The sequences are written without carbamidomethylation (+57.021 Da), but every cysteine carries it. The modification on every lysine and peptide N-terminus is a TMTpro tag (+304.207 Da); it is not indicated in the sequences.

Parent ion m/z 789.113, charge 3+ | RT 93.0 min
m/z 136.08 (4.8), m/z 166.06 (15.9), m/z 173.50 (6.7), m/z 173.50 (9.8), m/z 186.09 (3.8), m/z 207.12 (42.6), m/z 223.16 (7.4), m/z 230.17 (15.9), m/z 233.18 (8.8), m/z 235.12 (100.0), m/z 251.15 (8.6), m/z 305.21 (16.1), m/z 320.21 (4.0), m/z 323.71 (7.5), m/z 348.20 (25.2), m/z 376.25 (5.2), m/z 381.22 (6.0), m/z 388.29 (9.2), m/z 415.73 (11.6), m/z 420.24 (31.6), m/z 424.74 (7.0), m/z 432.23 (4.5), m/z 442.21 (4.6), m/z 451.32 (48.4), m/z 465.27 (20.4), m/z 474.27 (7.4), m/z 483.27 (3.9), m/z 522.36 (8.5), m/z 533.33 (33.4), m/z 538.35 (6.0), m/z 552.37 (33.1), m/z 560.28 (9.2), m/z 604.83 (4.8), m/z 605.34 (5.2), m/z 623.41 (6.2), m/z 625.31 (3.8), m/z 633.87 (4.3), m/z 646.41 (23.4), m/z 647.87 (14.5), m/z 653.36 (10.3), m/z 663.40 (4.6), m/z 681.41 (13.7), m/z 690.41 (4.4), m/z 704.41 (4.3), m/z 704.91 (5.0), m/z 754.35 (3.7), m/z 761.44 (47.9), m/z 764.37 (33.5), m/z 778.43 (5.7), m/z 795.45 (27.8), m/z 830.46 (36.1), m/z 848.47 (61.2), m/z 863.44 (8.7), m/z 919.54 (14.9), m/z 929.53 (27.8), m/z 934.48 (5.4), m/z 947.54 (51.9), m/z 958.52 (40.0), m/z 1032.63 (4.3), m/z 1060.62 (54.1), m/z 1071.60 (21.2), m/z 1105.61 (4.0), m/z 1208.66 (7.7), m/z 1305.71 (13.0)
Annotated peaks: y1 = 451.32, y2 = 552.37, y3 = 681.41, y4 = 795.45, y5 = 958.52, y6 = 1071.60, y7 = 1208.66, y7^2+ = 604.83, y8 = 1305.71, y8^2+ = 653.36, b1 = 420.24, b2 = 533.33, b3 = 646.41, b4 = 761.44, b5 = 848.47, b6 = 947.54, b7 = 1060.62, b9^2+ = 647.87, b10^2+ = 704.41, y3-H2O = 663.40, y4-NH3 = 778.43, b5-H2O = 830.46, b6-H2O = 929.53, a6 = 919.54, a7 = 1032.63, int PH-CO = 207.12, int HL-CO = 223.16, int PH = 235.12, int HL = 251.15, int LPH = 348.20, int PHLYN = 625.31, int PHLYNE = 754.35, Y immonium = 136.08, whole tag = 305.21, y7^2+ isotope = 605.34, b10^2+ isotope = 704.91
Candidates:
#1 DLLDSVLPHLYNETK: firm
Modified residues: only the fixed ones | Theoretical neutral mass: 2364.3186 Da | Backbone bonds with an ion: 14 of 14 | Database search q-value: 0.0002 | From protein: Cullin-associated NEDD8-dissociated protein 1 (Cand1, P97536) | Position in protein: 1043-1057 | Organism: Rattus norvegicus | Precursor neutral mass: 2364.317 Da

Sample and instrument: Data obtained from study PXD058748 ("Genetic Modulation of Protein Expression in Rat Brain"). Source species: Rattus norvegicus. Sample details: material: whole brain. enzyme=trypsin. MS2 spectra: HCD, acquired on Orbitrap Fusion.